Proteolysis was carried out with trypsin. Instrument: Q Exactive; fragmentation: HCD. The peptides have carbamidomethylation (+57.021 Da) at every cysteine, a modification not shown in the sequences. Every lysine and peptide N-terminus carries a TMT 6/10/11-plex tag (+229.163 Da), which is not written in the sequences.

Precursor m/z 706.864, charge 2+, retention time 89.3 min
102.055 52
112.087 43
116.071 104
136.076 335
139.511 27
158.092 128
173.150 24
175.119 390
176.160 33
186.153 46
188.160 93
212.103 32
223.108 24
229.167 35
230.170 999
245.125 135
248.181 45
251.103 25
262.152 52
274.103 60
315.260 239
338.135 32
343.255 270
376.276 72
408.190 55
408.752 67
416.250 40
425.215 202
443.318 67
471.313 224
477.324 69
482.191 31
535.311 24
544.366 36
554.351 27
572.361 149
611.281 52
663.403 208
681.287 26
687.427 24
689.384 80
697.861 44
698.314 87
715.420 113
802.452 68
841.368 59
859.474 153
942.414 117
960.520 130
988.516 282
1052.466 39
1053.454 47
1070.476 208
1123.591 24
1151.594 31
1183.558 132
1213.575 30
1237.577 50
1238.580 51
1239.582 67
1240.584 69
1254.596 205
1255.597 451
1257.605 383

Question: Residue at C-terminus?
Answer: It is arginine (R).

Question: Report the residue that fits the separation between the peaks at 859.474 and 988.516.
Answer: It works out to 129.042, which fits glutamate (E) (residue mass 129.043).

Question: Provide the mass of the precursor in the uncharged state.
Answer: First m/z − 1.00728, then × 2: 1411.713 Da.

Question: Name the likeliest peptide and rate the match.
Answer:
#1 LQTE[+14.0157]SGEYSR | probable

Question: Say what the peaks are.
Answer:
y1	175.119
y2	262.152
y3	425.215
y5	611.281
y6	698.314
y7	841.368
y8	942.414
y9	1070.476
b1	343.255
b2	471.313
b3	572.361
b4	715.420
b5	802.452
b6	859.474
b7	988.516
y1-NH3	158.092
y2-NH3	245.125
y3-NH3	408.190
y6-NH3	681.287
y9-H2O	1052.466
y9-NH3	1053.454
b3-H2O	554.351
a1	315.260
a2	443.318
a3	544.366
a4	687.427
a7	960.520
parent-H2O^2	697.861
internal YS-CO	223.108
internal YS	251.103
internal SGE	274.103
immonium E	102.055
immonium R-NH3	112.087
immonium Y	136.076
cleaved tag	230.170

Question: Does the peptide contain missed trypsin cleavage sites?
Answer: No missed sites.

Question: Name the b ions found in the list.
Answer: b1, b2, b3, b4, b5, b6 and b7.

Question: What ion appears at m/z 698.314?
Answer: m/z 698.314 is identified as y6, representing the last 6 residues (SGEYSR), charge 1+.

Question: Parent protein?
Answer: Myosin-1 (Myh1, Q5SX40), residues 1287 to 1296.